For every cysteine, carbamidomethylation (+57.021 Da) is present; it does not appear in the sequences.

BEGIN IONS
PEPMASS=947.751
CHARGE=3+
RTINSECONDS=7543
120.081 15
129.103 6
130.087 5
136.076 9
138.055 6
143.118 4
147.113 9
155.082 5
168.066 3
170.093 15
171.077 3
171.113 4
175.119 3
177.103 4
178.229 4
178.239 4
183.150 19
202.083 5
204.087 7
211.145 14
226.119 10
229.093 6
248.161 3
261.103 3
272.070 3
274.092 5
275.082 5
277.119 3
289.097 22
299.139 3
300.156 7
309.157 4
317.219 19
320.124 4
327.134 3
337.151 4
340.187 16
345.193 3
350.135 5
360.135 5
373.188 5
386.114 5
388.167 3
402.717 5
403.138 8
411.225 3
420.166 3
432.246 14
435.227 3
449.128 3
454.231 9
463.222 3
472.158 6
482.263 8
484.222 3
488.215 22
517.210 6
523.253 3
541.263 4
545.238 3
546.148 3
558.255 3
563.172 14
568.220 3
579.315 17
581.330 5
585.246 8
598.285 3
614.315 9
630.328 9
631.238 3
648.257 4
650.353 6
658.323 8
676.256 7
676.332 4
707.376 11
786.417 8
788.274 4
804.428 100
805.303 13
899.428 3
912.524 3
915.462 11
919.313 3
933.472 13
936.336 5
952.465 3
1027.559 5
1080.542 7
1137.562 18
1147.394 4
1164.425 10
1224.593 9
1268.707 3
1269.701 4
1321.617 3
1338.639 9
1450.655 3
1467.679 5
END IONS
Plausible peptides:
  [+43.0058]-NMNCIEMGGNPLENSGFEPGAFDGLK - 70%
Precursor neutral mass: 2840.231 Da
What each peak is: 147.113 (y1) | 317.219 (y3) | 432.246 (y4) | 579.315 (y5) | 650.353 (y6) | 707.376 (y7) | 804.428 (y8) | 402.717 (y8^2+) | 933.472 (y9) | 1080.542 (y10) | 1137.562 (y11) | 1224.593 (y12) | 1338.639 (y13) | 1467.679 (y14) | 289.097 (b2) | 403.138 (b3) | 563.172 (b4) | 676.256 (b5) | 805.303 (b6) | 936.336 (b7) | 1164.425 (b10) | 129.103 (y1-H2O) | 130.087 (y1-NH3) | 786.417 (y8-H2O) | 915.462 (y9-H2O) | 1321.617 (y13-NH3) | 1450.655 (y14-NH3) | 272.070 (b2-NH3) | 386.114 (b3-NH3) | 546.148 (b4-NH3) | 788.274 (b6-NH3) | 919.313 (b7-NH3) | 1147.394 (b10-NH3) | 261.103 (a2) | 648.257 (a5) | 143.118 (int. GL-CO) | 155.082 (int. PG) | 171.113 (int. GL) | 183.150 (int. PL-CO) | 202.083 (int. NS) | 211.145 (int. PL) | 226.119 (int. PGA) | 229.093 (int. GGN) | 275.082 (int. NC) | 277.119 (int. FE) | 320.124 (int. FDG) | 340.187 (int. PLE) | 360.135 (int. MGGN) | 373.188 (int. PGAF) | 388.167 (int. NCI) | 454.231 (int. NPLE) | 488.215 (int. PGAFD) | 517.210 (int. NCIE) | 541.263 (int. PLENS) | 545.238 (int. PGAFDG) | 598.285 (int. PLENSG) | 120.081 (imm F)

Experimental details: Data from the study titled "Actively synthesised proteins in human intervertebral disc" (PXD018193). Source organism: Homo sapiens. Sample details: material: annulus fibrosus; clinical group: adolescent idiopathic scoliosis (young, non-degenerated); treatment: ex vivo explant culture with heavy arginine and lysine in hypoxia (1% oxygen); time: 7 days; medium: arginine- and lysine-free alpha-MEM with 10% dialysed FBS, Arg6 and Lys4. The sample was digested using trypsin. MS instrument: Orbitrap Fusion Lumos | fragmentation: HCD.